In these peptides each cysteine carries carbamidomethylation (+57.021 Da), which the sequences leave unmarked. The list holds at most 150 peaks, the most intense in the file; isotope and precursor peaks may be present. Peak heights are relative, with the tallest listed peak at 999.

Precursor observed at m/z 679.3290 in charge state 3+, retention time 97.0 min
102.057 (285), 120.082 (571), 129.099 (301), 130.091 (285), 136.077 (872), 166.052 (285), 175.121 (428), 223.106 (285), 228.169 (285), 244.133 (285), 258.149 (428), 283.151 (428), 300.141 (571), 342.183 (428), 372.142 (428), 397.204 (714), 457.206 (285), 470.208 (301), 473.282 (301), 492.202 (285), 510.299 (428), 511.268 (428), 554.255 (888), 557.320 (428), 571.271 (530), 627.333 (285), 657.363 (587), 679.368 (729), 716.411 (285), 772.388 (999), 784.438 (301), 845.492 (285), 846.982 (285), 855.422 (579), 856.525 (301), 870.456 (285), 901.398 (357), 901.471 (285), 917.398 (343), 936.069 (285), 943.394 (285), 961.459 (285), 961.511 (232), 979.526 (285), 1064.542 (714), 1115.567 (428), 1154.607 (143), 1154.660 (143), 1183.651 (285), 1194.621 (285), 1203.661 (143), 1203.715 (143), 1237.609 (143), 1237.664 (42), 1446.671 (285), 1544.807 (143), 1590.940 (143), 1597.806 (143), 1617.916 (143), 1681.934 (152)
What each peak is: 397.204 y3 +SYK, 510.299 y4 +L, 657.363 y5 +F, 772.388 y6 +D, 961.459 y17(2+), 554.255 b6, 120.082 immonium F, 136.077 immonium Y
Plausible peptides: {"NGPVEGAFTVYEDFLSYK": "90%"}
Monoisotopic mass: 2034.9575 Da
Mass error: +3.8 ppm
Matched intensity: 25%
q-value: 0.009
Order not fixed by the main ion series: G2-G6, A7-E12, S16-K18

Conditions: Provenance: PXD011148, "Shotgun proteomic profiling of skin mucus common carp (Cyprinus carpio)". Taxon: Cyprinus carpio. Experimental condition: material: skin mucus; treatment: Ichthyophthirius multifiliis exposure by cohabitation; time: 9 days post-exposure; group: exposed 9 days. Protein digestion was performed with trypsin. Data were collected on TripleTOF 5600.